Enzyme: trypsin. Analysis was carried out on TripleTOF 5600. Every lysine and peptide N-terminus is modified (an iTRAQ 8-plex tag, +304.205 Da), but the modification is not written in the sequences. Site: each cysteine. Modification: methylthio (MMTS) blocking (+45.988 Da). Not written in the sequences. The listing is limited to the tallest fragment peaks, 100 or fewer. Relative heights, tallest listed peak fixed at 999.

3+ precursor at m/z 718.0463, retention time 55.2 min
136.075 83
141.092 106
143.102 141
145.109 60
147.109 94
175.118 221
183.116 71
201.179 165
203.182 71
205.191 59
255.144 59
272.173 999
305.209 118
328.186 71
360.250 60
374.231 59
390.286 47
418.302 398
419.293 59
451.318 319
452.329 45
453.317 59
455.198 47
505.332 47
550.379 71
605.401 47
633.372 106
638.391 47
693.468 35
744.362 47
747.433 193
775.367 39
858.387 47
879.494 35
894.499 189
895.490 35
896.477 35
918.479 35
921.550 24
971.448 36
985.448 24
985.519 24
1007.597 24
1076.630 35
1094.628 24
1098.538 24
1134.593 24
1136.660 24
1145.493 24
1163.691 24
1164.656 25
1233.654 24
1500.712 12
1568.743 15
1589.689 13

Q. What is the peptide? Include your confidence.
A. ISQNFLSSINEDIDPR - 99%

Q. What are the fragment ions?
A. y(1) = 175.118 | y(2)-NH3 = 255.144 | y(2) = 272.173 | b(1) = 418.302 | b(2) = 505.332 | a(3) = 605.401 | y(6) = 744.362 | b(4) = 747.433 | y(7) = 858.387 | b(5) = 894.499 | b(6) = 1007.597 | b(7)-H2O = 1076.630 | b(7) = 1094.628

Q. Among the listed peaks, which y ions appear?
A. y1, y2, y6 and y7.

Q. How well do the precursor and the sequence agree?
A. Calculated m/z: 718.0444; error: +2.6 ppm.